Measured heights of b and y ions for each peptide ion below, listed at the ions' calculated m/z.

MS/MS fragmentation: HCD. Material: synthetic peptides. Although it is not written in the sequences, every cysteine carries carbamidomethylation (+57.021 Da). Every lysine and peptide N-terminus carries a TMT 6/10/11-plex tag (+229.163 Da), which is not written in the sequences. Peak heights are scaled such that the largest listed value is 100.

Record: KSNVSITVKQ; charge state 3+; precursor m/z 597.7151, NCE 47
147.08 18 y1
294.22 15 b1^2+
337.73 18 b2^2+
394.76 100 b3^2+
444.29 40 b4^2+
487.81 97 b5^2+
504.33 55 y2
544.35 21 b6^2+
587.43 18 b1
594.87 14 b7^2+
603.40 26 y3
674.46 7 b2
704.45 33 y4
788.50 27 b3
817.53 14 y5
887.57 12 b4
904.57 12 y6
974.60 21 b5
1188.74 6 b7

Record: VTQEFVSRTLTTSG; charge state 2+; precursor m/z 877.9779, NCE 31
163.07 5 y2
264.12 7 y3
329.24 100 b1
365.17 5 y4
430.29 33 b2
558.34 25 b3
579.30 4 y6
588.83 26 b8^2+
639.36 14 b9^2+
687.39 47 b4
695.90 26 b10^2+
735.40 7 y7
746.42 35 b11^2+
796.95 28 b12^2+
822.43 21 y8
834.46 33 b5
840.46 47 b13^2+
921.50 16 y9
933.52 39 b6
1020.56 9 b7
1068.57 32 y10
1197.61 19 y11
1325.67 18 y12
1390.79 4 b10
1426.72 74 y13
1491.84 4 b11

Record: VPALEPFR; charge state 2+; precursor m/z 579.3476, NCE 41
175.12 47 y1
322.19 3 y2
329.24 71 b1
415.23 1 y7^2+
419.24 72 y3
426.29 3 b2
497.33 27 b3
548.28 4 y4
610.41 22 b4
661.37 6 y5
732.40 9 y6
739.46 24 b5
829.46 100 y7
836.51 1 b6

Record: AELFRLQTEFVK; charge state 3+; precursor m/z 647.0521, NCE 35
301.21 25 b1
376.28 100 y1
423.76 25 b5^2+
430.25 50 b2
475.34 50 y2
543.33 50 b3
622.41 75 y3
659.37 50 b9^2+
690.40 50 b4
732.91 25 b10^2+
751.46 50 y4
755.45 50 y10^2+
782.44 25 b11^2+
819.97 25 y11^2+
852.50 50 y5

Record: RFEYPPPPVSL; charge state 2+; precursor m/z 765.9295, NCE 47
132.10 3 y1
219.13 4 y2
318.20 6 y3
386.27 10 b1
415.26 3 y4
461.75 100 b5^2+
510.28 38 b6^2+
512.31 10 y5
533.34 4 b2
558.81 8 b7^2+
609.36 1 y6
662.38 20 b3
825.45 12 b4
922.50 1 b5

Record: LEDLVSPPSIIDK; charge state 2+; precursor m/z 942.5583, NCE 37
343.25 16 b1
376.28 72 y1
451.28 2 y6^2+
472.30 17 b2
491.30 20 y2
499.81 8 y7^2+
587.32 100 b3
604.39 17 y3
700.41 55 b4
717.47 6 y4
799.48 50 b5
804.50 6 y5
886.51 45 b6
901.56 17 y6
983.56 2 b7
998.61 62 y7
1085.64 30 y8
1167.65 2 b9
1184.71 7 y9
1280.73 2 b10
1297.79 7 y10
1393.81 1 b11
1412.82 3 y11
1508.84 4 b12
1541.86 2 y12

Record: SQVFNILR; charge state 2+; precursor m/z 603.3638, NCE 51
175.12 63 y1
288.20 8 y2
317.20 33 b1
401.29 3 y3
445.26 100 b2
515.33 5 y4
544.33 62 b3
662.40 4 y5
691.40 22 b4
805.44 17 b5

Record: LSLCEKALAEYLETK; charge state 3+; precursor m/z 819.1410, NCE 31
343.25 40 b1
376.28 31 y1
430.29 16 b2
477.32 60 y2
543.37 11 b3
595.35 27 b6^2+
606.37 53 y3
630.87 51 b7^2+
687.41 87 b8^2+
703.40 4 b4
719.45 47 y4
722.93 64 b9^2+
787.45 100 b10^2+
812.49 22 y10^2+
832.44 11 b5
868.99 56 b11^2+
877.01 7 y11^2+
882.51 44 y5
925.53 36 b12^2+
957.03 13 y12^2+
990.05 36 b13^2+
1011.56 31 y6
1013.57 13 y13^2+
1040.57 11 b14^2+
1057.08 33 y14^2+
1082.59 36 y7
1195.68 13 y8
1266.71 9 y9
1573.90 2 b10